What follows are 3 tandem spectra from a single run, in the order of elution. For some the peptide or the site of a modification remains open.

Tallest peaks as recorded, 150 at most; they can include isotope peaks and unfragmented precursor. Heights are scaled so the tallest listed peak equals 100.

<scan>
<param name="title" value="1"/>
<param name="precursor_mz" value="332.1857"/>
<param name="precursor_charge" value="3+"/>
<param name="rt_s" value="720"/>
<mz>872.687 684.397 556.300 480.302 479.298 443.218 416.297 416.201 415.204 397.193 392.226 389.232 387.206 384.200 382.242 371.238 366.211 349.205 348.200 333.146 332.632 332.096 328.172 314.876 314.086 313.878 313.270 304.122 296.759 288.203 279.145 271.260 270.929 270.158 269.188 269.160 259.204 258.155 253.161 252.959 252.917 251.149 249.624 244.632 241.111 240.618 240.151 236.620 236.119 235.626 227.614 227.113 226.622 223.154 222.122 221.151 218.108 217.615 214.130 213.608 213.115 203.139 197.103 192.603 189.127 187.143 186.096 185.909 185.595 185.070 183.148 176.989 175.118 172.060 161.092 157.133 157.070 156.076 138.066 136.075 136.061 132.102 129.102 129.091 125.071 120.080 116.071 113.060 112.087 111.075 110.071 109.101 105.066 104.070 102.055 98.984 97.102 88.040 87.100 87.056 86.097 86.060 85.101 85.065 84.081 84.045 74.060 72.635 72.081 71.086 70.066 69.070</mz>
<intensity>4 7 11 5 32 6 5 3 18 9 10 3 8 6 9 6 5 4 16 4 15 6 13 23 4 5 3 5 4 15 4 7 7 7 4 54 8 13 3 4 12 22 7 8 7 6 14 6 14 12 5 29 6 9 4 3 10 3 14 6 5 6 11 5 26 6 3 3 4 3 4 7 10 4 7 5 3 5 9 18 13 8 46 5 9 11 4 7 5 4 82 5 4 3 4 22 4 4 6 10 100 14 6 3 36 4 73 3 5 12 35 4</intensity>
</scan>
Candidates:
  GRNSTPLHL (0.99)
Explained intensity: 45%; Protein match: Poly [ADP-ribose] polymerase tankyrase-1 (TNKS, O95271)
Fragment assignments: [(86.097, "L/I immonium"), (110.071, "H immonium"), (74.060, "T immonium"), (269.160, "y2+"), (70.066, "P immonium"), (479.298, "y4+"), (251.149, "y2-H2O+"), (415.204, "b4+"), (348.200, "int PLH"), (214.130, "b2+"), (240.151, "y4++"), (328.172, "b3+"), (197.103, "b2-NH3+"), (87.056, "N immonium"), (397.193, "b4-H2O+"), (382.242, "y3+"), (387.206, "a4+"), (132.102, "y1+"), (249.624, "b5-H2O++"), (87.100, "L/I immonium isotope"), (156.076, "b3-NH3++"), (112.087, "R-NH3 immonium"), (480.302, "y4+ isotope"), (349.205, "int PLH isotope"), (111.075, "H immonium isotope")]

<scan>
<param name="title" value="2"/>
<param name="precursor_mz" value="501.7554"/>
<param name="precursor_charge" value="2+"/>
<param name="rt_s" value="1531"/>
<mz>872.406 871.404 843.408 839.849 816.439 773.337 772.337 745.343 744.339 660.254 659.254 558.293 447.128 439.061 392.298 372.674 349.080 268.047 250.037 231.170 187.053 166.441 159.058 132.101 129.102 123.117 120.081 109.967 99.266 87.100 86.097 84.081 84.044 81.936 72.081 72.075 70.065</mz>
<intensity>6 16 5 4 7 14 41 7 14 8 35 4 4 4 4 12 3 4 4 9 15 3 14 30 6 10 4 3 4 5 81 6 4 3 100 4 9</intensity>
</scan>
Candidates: no reliable match

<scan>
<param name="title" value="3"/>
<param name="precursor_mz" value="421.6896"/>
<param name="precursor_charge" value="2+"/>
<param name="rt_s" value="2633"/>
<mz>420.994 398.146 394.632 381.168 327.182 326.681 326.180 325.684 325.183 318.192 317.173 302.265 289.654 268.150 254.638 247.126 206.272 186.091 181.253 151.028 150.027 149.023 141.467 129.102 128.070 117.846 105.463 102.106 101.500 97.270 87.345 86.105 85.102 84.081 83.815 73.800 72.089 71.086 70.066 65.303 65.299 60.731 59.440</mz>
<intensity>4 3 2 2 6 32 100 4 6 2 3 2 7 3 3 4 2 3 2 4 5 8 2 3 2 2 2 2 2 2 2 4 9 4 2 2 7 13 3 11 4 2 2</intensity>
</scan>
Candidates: unknown

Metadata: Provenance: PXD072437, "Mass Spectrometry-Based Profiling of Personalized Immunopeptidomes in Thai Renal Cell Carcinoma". Source species: Homo sapiens. The sample: material: kidney tumour tissue; clinical group: renal cell carcinoma; extract: HLA class I immunopeptides (W6/32 immunoprecipitation); fraction: 2. There was no protease digestion in this experiment. What were the spectra measured on? Q Exactive HF.